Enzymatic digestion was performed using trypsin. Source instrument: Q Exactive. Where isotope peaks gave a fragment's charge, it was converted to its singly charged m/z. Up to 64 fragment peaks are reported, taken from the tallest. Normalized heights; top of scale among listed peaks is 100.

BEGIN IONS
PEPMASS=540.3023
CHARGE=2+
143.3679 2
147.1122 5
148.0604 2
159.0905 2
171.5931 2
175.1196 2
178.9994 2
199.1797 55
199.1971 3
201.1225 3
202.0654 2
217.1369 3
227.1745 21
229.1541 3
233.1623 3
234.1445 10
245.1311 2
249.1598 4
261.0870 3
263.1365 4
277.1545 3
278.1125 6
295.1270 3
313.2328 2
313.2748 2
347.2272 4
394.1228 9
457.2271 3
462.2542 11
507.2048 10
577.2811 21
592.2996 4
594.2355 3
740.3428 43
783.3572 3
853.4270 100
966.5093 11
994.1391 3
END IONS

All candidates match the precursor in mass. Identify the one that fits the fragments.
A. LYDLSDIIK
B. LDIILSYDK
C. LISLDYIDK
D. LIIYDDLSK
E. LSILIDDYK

Answer: D
Match counts for b and y ions: 4 for A, 2 for B, 4 for C, 9 for D and 3 for E.

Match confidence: 99%
Fragment ions: 853.43 (y(7)); 199.18 (a(2)); 740.34 (y(6)); 227.17 (b(2)); 577.28 (y(5)); 966.51 (y(8)); 462.25 (y(4)); 234.14 (y(2)); 507.20 (int(IYDD)); 394.12 (int(YDD)); 147.11 (y(1)); 249.16 (int(IY-CO)); 347.23 (y(3)); 277.15 (int(IY)); 201.12 (int(LS))